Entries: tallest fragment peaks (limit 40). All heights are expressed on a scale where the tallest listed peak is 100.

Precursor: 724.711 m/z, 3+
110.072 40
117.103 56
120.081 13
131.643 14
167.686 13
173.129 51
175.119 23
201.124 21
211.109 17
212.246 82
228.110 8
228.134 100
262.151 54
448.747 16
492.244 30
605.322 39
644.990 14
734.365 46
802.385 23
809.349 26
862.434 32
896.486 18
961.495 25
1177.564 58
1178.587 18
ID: SLLRNPNTVSEVQELSE[+14.0157]SR 85% / something else 15%
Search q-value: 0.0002 | From protein: 2-oxoglutarate dehydrogenase E1 component (odhA, P23129) | Residues: 787-805 | Organism: Bacillus subtilis | Measured neutral mass: 2171.111 Da | Order not fixed by the main ion series: S1-L2, L3-T8, S10-E11, S16-E17
Annotation: 175.119 y1; 262.151 y2; 492.244 y4; 605.322 y5; 734.365 y6; 862.434 y7; 961.495 y8; 1177.564 y10; 201.124 b2; 896.486 b8; 448.747 b8^2+; 173.129 a2; 228.134 VQ internal

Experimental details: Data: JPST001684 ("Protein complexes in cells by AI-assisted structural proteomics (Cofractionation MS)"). The sample is from Bacillus subtilis subsp. subtilis str. 168. Recorded for this sample: strain: 168. Protease used: trypsin. Which instrument? Q Exactive.